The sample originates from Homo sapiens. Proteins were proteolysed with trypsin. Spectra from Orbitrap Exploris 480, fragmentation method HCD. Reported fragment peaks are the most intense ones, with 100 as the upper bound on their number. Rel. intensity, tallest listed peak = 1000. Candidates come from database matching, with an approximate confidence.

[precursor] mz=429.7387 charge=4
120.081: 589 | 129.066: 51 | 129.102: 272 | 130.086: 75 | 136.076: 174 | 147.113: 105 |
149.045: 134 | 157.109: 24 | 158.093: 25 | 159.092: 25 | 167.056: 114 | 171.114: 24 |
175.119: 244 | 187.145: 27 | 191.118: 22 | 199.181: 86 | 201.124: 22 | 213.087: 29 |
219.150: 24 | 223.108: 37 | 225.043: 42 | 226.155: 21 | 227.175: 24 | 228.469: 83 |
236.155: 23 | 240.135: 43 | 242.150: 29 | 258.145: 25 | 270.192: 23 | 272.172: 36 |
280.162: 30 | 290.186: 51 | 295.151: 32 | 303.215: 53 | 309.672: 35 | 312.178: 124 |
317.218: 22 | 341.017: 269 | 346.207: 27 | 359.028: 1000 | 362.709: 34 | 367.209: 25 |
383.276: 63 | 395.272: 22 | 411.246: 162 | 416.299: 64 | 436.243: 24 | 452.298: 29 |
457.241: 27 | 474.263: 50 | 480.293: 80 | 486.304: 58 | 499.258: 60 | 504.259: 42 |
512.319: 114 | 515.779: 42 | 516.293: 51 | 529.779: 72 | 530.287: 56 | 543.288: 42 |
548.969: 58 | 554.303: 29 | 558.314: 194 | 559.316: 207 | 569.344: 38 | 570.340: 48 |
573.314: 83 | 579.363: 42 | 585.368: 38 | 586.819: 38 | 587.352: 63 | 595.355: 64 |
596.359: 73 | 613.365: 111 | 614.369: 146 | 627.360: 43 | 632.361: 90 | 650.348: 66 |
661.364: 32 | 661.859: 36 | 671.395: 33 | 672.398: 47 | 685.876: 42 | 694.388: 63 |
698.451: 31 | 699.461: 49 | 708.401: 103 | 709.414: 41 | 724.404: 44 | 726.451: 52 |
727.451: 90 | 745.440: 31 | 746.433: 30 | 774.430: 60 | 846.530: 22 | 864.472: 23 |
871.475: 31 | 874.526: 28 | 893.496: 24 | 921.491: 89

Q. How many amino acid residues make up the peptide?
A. 15 residues long.

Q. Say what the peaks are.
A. 147.113 y1 +K; 346.207 y3 +AQ; 474.263 y4 +Q; 587.352 y5 +I; 724.404 y6 +H; 362.709 y6++; 871.475 y7 +F; 436.243 y7++; 548.969 y14+++; 129.066 b2 +AG; 627.360 b6; 685.876 b12++; 129.102 y1-H2O; 130.086 y1-NH3; 258.145 y2-NH3; 457.241 y4-NH3; 120.081 immonium F

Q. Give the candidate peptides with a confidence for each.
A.
- AGTRLQAFFHIQAQK, probability 99%

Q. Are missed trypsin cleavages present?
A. 1; cleavage was missed after R4.

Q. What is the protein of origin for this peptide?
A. Bromodomain adjacent to zinc finger domain protein 1A (BAZ1A, Q9NRL2), residues 1518 to 1532.